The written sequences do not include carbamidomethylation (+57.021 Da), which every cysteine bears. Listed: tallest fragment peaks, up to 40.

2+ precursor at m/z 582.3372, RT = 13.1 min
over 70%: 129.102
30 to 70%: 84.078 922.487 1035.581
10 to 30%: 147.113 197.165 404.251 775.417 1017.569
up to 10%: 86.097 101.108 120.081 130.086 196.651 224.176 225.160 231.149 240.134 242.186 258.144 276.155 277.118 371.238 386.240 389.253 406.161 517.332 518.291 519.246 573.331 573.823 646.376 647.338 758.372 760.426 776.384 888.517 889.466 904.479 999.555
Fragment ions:
m/z 147.113: y(1)
m/z 276.155: y(2)
m/z 404.251: y(3)
m/z 517.332: y(4)
m/z 646.376: y(5)
m/z 775.417: y(6)
m/z 922.487: y(7)
m/z 242.186: b(2)
m/z 389.253: b(3)
m/z 518.291: b(4)
m/z 647.338: b(5)
m/z 760.426: b(6)
m/z 888.517: b(7)
m/z 1017.569: b(8)
m/z 129.102: y(1)-H2O
m/z 130.086: y(1)-NH3
m/z 258.144: y(2)-H2O
m/z 386.240: y(3)-H2O
m/z 904.479: y(7)-H2O
m/z 224.176: b(2)-H2O
m/z 225.160: b(2)-NH3
m/z 999.555: b(8)-H2O
m/z 101.108: a(1)
m/z 573.331: precursor-H2O^2+
m/z 573.823: precursor-NH3^2+
m/z 277.118: int. FE
m/z 406.161: int. FEE
m/z 519.246: int. LFEE
m/z 86.097: imm. L/I
m/z 120.081: imm. F
Best candidate: KLFEEIKEK
Estimated probability: 99%
Modifications: none
Molecular formula: C54H90N12O16
Matched intensity: 75%
Cleavages seen: 7 of 8
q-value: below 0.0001
Protein match: Adenosine 5'-monophosphoramidase HNT1 (SMACR_05912, A0A8S9A0D2)
Order not fixed by the main ion series: K1-L2

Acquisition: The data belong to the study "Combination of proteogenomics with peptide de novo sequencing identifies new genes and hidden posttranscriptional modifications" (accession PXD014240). The biological material was derived from Sordaria macrospora. Conditions of this sample: strain: R19027 (wild type); genotype: wild type; genome: PRJNA391581; material: mycelium; time: 7 days; medium: BMM liquid medium; method: trypsin digestion, pH 8. Proteolysis: trypsin.